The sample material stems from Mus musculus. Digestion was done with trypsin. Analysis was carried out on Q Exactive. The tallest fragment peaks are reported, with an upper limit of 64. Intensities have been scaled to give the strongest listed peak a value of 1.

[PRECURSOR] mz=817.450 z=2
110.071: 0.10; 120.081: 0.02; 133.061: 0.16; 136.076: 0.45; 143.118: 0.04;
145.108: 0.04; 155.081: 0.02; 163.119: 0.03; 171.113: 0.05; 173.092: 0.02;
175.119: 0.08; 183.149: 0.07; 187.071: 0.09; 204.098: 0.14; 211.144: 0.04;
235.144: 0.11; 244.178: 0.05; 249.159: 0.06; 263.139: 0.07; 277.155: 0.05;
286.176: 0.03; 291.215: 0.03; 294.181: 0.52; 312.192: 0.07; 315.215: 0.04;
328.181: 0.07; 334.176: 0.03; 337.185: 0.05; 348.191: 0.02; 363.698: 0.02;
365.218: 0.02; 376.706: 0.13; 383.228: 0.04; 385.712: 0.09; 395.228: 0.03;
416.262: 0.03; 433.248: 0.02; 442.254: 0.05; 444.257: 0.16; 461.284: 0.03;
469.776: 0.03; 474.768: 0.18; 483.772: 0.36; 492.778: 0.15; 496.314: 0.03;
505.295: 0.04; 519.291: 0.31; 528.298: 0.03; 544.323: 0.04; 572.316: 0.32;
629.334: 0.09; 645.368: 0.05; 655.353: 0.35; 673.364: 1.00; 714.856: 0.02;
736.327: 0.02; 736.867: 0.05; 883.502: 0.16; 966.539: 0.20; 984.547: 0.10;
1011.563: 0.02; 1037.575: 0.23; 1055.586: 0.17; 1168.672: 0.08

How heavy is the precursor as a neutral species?
Using (m/z − 1.00728) × 2, the mass is 1632.885 Da.

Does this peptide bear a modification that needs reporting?
Yes, modified as follows: an iTRAQ 4-plex tag on the N-terminus.

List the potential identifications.
(+144.10)-VAEQTPLTALYVAN (confidence 99%)

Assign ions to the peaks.
y1: 133.061
immonium Y: 136.076
int(VA-CO): 143.118
cleaved tag: 145.108
int(TA-H2O): 155.081
int(VA): 171.113
int(TA): 173.092
int(PL-CO): 183.149
y2-NH3: 187.071
y2: 204.098
int(PL): 211.144
int(YV-CO): 235.144
b1: 244.178
int(LY-CO): 249.159
int(YV): 263.139
int(LY): 277.155
int(LTA): 286.176
int(TPL-H2O): 294.181
int(TPL): 312.192
b2: 315.215
int(YVA): 334.176
int(ALY): 348.191
int(PLTA): 383.228
a3: 416.262
b3: 444.257
int(PLTAL): 496.314
a4: 544.323
b4: 572.316
a5: 645.368
b5-H2O: 655.353
b5: 673.364
b7: 883.502
b8-H2O: 966.539
b8: 984.547
b9-H2O: 1037.575
b9: 1055.586
b10: 1168.672